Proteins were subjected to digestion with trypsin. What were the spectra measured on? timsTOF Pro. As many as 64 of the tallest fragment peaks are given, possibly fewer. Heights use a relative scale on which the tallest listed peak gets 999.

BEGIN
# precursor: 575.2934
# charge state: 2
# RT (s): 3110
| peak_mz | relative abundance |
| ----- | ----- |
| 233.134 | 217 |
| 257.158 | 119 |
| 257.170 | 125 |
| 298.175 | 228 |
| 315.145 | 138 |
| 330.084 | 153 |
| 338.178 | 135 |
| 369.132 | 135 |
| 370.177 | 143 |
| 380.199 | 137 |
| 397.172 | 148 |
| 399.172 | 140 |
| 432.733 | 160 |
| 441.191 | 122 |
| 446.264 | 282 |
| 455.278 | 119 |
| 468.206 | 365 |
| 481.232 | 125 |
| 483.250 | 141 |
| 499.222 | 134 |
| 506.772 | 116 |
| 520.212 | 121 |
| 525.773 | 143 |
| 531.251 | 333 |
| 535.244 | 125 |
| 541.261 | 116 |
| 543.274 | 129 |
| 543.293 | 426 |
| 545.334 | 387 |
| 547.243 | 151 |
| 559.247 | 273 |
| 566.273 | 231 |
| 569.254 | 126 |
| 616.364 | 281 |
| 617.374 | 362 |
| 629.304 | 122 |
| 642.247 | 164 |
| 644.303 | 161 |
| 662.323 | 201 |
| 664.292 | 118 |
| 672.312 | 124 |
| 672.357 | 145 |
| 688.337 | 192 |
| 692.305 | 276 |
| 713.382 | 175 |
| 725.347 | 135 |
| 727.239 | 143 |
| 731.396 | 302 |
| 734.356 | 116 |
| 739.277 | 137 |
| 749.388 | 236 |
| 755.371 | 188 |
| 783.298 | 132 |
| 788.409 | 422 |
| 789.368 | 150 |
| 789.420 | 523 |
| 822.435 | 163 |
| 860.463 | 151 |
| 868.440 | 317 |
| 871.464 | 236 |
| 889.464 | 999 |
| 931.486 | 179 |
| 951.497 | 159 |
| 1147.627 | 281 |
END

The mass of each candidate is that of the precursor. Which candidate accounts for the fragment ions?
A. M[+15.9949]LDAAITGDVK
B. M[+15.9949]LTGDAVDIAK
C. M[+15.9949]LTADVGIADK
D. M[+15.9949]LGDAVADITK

Selected: B, M[+15.9949]LTGDAVDIAK.

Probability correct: 0.99
Fragment assignments:
889.46,y9
543.29,parent-CH4SO^2
788.41,y8
545.33,y5
868.44,b9-CH4SO
731.40,y7
446.26,y4
616.36,y6
871.46,y9-H2O
298.18,b3-CH4SO
233.13,a2
713.38,y7-H2O
541.26,b6-CH4SO